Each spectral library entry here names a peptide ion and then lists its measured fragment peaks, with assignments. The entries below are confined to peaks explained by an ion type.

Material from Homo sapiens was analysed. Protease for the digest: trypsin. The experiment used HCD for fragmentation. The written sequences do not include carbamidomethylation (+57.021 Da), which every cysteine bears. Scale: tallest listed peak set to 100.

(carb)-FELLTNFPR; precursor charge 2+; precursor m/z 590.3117
> (120.081;100) "immonium F"
> (163.086;94) "a1"
> (634.330;62) "y5"
> (191.081;61) "b1"
> (747.414;56) "y6"
> (320.124;43) "b2"
> (860.499;36) "y7"
> (255.145;33) "y2-NH3"
> (989.542;18) "y8"
> (272.172;16) "y2"
> (175.119;15) "y1"
> (216.098;12) "internal-TN"
> (533.284;12) "y4"
> (402.213;10) "y3-NH3"
> (433.209;10) "b3"
> (419.241;8) "y3"
> (516.258;7) "y4-NH3"
> (617.305;6) "y5-NH3"
> (102.055;4) "immonium E"
> (729.402;4) "y6-H2O"
> (329.184;4) "internal-LTN"
Posterior probability: 99%